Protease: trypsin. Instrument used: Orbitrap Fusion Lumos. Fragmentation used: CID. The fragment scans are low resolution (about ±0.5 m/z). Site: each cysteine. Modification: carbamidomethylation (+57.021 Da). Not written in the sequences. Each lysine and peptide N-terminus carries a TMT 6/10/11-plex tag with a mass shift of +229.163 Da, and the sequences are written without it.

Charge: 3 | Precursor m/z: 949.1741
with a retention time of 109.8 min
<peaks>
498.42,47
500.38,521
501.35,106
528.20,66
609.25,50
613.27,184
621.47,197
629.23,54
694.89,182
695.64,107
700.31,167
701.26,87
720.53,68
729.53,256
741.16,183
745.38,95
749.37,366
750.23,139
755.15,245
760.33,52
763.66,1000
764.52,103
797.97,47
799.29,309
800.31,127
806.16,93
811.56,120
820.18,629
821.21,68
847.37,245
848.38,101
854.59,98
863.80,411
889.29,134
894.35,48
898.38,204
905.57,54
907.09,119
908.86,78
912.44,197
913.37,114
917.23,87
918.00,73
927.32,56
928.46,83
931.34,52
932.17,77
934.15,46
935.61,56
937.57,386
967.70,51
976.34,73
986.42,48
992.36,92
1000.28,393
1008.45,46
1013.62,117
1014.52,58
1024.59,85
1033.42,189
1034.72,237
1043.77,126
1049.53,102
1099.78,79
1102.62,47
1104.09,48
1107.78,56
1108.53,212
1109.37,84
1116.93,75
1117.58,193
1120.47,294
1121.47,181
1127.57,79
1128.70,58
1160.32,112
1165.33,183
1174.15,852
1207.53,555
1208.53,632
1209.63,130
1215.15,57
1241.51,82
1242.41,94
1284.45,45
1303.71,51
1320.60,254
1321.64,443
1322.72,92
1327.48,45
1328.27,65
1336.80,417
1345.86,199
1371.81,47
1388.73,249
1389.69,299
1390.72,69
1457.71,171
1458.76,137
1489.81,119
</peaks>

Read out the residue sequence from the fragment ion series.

The precursor appears at m/z 949.1741 with charge 3+; its neutral mass is 2844.500 Da.

With water plus a proton (19.018) as the starting point, the y ladder from the C-terminus reads:
y ion 613.27: +594.25 = unidentified residues
y ion 760.33: +147.06 = F
y ion 847.37: +87.04 = S
y ion 976.34: +128.97 = E
y ion 1033.42: +57.08 = G
y ion 1120.47: +87.05 = S
y ion 1207.53: +87.06 = S
y ion 1320.60: +113.07 = L/I
y ion 1457.71: +137.11 = H
Remainder from the last y ion to MH+: 1387.80 = unidentified residues

From a start of one proton (1.007), the b ions read from the N-terminal end:
b ion 528.20: +527.19 = unidentified residues
b ion 629.23: +101.03 = T
b ion 700.31: +71.08 = A
b ion 799.29: +98.98 = V
b ion 912.44: +113.15 = L/I
b ion 1013.62: +101.18 = T
b ion 1127.57: +113.95 = N
b ion 1241.51: +113.94 = N
b ion 1388.73: +147.22 = F

Together the steps give <gap 527.19>TAVLTNNFHLSSGESF<gap 594.25>, with each open stretch written as its mass. Read L as L or I.

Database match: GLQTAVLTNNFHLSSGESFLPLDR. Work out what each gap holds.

527.19 = (tmt)-GLQ (calculated 527.327)
594.25 = LPLDR (calculated 594.349)
The peptide's calculated mass is 2844.497 Da.

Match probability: 0.99
Ions assigned: 500.38 y4 or a3, 528.20 b3, 613.27 y5, 629.23 b4, 700.31 b5, 701.26 b5 isotope, 729.53 y13++, 760.33 y6, 763.66 b12++, 799.29 b6, 800.31 b6 isotope, 820.18 b13++, 847.37 y7, 848.38 y7 isotope, 854.59 b14-H2O++, 863.80 b14++, 907.09 b15++, 912.44 b7, 913.37 b7 isotope, 935.61 b16++, 976.34 y8, 1000.28 b17++, 1013.62 b8, 1014.52 b8 isotope, 1033.42 y9, 1043.77 b18++, 1116.93 b19++, 1120.47 y10, 1121.47 y10 isotope, 1127.57 b9, 1128.70 b9 isotope, 1207.53 y11, 1241.51 b10, 1320.60 y12, 1388.73 b11, 1457.71 y13, 1458.76 y13 isotope